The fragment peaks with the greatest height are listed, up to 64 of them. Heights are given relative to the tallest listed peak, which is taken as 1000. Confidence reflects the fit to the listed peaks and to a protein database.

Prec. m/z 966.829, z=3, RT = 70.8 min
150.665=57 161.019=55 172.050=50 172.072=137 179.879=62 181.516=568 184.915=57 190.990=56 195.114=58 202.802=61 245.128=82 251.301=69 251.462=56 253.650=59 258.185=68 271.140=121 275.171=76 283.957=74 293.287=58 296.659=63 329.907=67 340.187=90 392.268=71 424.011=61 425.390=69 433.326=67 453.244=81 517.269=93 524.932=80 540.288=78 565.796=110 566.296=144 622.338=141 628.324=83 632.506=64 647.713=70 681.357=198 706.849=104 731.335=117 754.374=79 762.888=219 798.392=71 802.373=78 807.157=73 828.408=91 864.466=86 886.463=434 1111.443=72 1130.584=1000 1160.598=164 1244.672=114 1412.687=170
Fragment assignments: 1130.584 is y11; 886.463 is y9; 681.357 is b7; 566.296 is y11^2+ M+1; 622.338 is y12^2+; 172.072 is b2; 271.140 is b3; 731.335 is internal PQQVYD; 565.796 is y11^2+; 517.269 is y10^2+; 340.187 is internal PLE; 453.244 is internal PQQV; 275.171 is y3
Sequence: GNVPLEAPQQVYDLMLPFPNSALEGAK, probability 0.90
PTMs: none; Share of listed intensity explained: 43%; Cleavages seen: 8 of 26; Species: Chlamydomonas reinhardtii; Observed mass: 2897.465 Da

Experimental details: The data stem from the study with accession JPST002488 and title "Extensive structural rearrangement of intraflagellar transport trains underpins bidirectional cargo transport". The biological material was derived from Chlamydomonas reinhardtii. Sample conditions: strain: CC-4422 (dhc1b-3, mt+); genotype: dhc1b-3 temperature-sensitive dynein-2 heavy chain mutant; material: cilia; treatment: 34 °C for 10 hours, in situ DSSO cross-linking; medium: Tris-acetate-phosphate (TAP); extract: DSSO cross-linked peptides, size exclusion chromatography fraction; fraction: SEC B2. Proteolytic enzyme: trypsin. Instrument: Orbitrap Eclipse.